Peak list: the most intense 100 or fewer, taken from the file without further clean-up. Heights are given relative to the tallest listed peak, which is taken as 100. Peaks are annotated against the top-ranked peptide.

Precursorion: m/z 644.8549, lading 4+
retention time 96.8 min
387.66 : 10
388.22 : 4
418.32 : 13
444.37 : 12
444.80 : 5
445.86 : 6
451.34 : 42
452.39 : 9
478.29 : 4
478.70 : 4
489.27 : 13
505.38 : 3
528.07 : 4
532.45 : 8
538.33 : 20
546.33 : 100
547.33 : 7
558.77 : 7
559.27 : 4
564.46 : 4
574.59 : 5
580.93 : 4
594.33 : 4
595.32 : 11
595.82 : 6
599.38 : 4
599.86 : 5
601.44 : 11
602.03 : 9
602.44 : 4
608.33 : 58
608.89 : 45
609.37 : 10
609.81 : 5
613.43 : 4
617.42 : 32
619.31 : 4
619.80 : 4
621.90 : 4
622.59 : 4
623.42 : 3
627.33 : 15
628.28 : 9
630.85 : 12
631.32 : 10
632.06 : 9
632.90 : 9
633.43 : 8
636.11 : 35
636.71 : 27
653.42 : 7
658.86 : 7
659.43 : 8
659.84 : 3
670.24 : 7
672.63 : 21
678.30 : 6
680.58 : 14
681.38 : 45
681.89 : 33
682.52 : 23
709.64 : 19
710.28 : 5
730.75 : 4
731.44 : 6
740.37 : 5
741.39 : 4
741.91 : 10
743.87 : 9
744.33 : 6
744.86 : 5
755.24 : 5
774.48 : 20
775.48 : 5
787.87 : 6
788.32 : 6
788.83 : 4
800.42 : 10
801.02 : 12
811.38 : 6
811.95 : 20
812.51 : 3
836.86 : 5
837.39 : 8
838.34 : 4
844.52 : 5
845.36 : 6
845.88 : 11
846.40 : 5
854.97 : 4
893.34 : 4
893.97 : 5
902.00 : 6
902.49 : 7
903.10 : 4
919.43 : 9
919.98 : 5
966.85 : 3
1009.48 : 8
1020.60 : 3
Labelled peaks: none made
Proposed peptide: unidentified
Observed mass: 2575.390 Da

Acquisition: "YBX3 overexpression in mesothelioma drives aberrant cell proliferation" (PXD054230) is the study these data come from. Taxonomy: Homo sapiens. Sample conditions: material: cultured cells; mixed conditions: mesothelioma patient-derived cell lines 7T, 8T, 13T and healthy primary control cells. Digestion enzyme: trypsin. MS/MS on Orbitrap Fusion Lumos, fragmentation by CID. Expect fragment mass errors of up to 0.5 m/z.